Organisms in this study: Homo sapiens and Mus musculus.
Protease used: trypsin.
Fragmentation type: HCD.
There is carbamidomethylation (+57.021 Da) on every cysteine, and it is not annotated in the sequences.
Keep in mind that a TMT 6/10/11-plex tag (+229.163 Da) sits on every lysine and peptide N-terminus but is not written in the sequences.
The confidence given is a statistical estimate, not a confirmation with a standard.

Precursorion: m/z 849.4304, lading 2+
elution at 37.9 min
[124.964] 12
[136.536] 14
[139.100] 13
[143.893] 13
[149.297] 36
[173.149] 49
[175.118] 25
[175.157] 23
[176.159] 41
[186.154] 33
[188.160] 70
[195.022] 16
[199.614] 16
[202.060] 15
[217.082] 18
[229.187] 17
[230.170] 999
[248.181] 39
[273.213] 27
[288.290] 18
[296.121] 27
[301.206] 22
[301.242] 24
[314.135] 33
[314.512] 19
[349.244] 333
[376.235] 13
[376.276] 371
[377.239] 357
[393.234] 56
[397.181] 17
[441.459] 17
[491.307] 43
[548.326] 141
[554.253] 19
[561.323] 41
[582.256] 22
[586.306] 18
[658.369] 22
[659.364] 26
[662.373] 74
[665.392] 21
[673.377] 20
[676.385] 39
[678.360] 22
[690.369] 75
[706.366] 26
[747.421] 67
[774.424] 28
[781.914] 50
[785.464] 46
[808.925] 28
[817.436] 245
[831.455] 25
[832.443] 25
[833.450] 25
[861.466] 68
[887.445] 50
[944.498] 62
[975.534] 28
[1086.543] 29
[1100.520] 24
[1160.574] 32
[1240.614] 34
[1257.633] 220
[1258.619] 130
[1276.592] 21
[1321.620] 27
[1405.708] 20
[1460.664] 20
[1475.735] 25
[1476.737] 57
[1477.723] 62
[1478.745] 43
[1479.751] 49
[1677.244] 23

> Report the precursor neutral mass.
1696.846 Da, i.e. (m/z − 1.00728) × 2.

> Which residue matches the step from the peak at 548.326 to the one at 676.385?
The distance between the peaks is 128.059, which fits the residue mass of glutamine (Q), 128.059.

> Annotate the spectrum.
y1 +K = 376.276, y2 +D = 491.307, y3 +G = 548.326, y4 +Q = 676.385, y5 +A = 747.421, y6 +N = 861.466, y10 = 1321.620, b1 +F = 377.239, b3 +PS = 561.323, b4 +E = 690.369, y4-18 = 658.369, y4-17 = 659.364, y7-64 = 944.498, y9-64 = 1160.574, y10-64 = 1257.633, b6-64 = 887.445, b8-64 = 1086.543, a1 = 349.244, a4 = 662.373, parent-64^2 = 817.436, internal PSE = 314.135, whole tag = 230.170

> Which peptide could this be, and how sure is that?
1. FPSEM(+15.99)NAQGDK | 99%